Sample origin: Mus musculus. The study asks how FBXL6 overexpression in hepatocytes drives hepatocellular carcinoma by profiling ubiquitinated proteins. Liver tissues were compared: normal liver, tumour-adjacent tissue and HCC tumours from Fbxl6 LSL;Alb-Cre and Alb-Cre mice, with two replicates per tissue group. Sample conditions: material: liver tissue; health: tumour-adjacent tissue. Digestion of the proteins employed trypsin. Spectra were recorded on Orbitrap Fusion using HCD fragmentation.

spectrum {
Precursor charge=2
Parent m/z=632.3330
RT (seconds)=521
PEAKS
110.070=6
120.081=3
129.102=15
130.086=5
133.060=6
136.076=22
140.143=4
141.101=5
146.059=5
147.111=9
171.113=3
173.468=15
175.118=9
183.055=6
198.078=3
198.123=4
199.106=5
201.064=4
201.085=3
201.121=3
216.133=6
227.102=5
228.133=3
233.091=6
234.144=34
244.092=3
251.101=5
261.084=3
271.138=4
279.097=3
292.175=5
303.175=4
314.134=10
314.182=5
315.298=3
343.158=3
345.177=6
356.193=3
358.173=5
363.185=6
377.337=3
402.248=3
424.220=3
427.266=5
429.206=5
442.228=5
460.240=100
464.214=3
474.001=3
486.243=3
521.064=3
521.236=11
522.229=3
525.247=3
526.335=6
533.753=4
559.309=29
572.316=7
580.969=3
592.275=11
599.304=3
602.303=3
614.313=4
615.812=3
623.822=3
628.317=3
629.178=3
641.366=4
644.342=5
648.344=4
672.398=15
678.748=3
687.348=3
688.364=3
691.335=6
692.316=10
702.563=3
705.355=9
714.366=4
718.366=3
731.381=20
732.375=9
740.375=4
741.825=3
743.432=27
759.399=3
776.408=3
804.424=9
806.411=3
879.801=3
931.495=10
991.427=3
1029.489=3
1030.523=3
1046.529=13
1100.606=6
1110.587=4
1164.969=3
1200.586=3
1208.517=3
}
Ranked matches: {"YDK[GG]AIVPESK": "99%"}
Modifications: a diglycine remnant of ubiquitin on K3
Elemental formula: C56H90N14O19
Monoisotopic mass: 1262.6507 Da
Matched intensity: 55%
Bonds covered: 9 of 9
Organism: Mus musculus
Residues the ladder does not order: none
Peaks accounted for:
129.102,y1-H2O
130.086,y1-NH3
136.076,immonium Y
147.111,y1
199.106,PE-CO internal
216.133,y2-H2O
227.102,PE internal
234.144,y2
251.101,a2
261.084,b2-H2O
279.097,b2
314.134,PES internal
314.182,K[GG]A internal
345.177,y3-H2O
358.173,DK[GG] internal
363.185,y3
427.266,K[GG]AI internal
442.228,y4-H2O
460.240,y4
521.236,b3
526.335,K[GG]AIV internal
559.309,y5
592.275,b4
623.822,p-NH3 2+
672.398,y6
687.348,b5-H2O
705.355,b5
743.432,y7
804.424,b6
1030.523,b8
1100.606,y9